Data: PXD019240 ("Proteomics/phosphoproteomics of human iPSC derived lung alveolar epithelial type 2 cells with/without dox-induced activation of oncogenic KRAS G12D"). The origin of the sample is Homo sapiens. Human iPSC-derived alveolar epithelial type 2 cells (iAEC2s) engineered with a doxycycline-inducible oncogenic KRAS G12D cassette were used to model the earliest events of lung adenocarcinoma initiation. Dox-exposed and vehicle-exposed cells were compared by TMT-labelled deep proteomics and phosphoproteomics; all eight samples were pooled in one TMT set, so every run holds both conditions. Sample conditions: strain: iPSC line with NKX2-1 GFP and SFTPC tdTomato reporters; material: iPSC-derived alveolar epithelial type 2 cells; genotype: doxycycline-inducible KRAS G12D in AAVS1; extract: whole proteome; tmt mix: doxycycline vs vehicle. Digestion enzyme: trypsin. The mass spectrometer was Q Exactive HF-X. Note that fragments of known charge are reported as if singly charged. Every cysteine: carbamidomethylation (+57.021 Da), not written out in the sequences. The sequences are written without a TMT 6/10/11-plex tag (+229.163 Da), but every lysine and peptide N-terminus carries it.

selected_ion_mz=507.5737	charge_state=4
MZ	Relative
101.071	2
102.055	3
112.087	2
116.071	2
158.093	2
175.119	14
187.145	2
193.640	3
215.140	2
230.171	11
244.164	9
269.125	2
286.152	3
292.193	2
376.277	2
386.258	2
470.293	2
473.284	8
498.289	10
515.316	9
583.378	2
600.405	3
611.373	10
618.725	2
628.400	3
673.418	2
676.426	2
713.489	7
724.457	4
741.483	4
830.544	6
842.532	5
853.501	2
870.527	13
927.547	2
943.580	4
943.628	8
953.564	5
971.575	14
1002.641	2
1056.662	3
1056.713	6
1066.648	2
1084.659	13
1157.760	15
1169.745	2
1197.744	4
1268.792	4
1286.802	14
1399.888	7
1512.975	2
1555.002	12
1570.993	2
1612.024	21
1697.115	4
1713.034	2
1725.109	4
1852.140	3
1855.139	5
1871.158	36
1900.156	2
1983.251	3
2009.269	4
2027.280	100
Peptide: REILETLIKGLQR
Reliability: almost certain, 99%
Calculated monoisotopic mass: 2026.2668 Da; Cleavages seen: 12 of 12; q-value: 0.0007; Protein: Glutamine--fructose-6-phosphate aminotransferase [isomerizing] 1 (GFPT1, Q06210); Neutral mass: 2026.266 Da
Assigned peaks: 101.071 [Imm-Q], 102.055 [Imm-E], 112.087 [Imm-R-NH3], 158.093 [y1-NH3], 175.119 [y1], 187.145 [internal TL-CO], 193.640 [b1++], 215.140 [internal TL], 230.171 [whole tag], 286.152 [y2-NH3], 473.284 [y4], 498.289 [b2-NH3], 515.316 [b2], 600.405 [a3], 611.373 [b3-NH3], 628.400 [b3], 713.489 [a4], 724.457 [b4-NH3], 741.483 [b4], 830.544 [y5], 842.532 [a5], 853.501 [b5-NH3], 870.527 [b5], 943.580 [a6], 943.628 [y6], 953.564 [b6-H2O], 971.575 [b6], 1056.662 [a7], 1056.713 [y7], 1066.648 [b7-H2O], 1084.659 [b7], 1157.760 [y8], 1169.745 [a8], 1197.744 [b8], 1268.792 [y9-H2O], 1286.802 [y9], 1399.888 [y10], 1512.975 [y11], 1555.002 [b9], 1612.024 [b10], 1697.115 [a11], 1725.109 [b11], 2027.280 [precursor]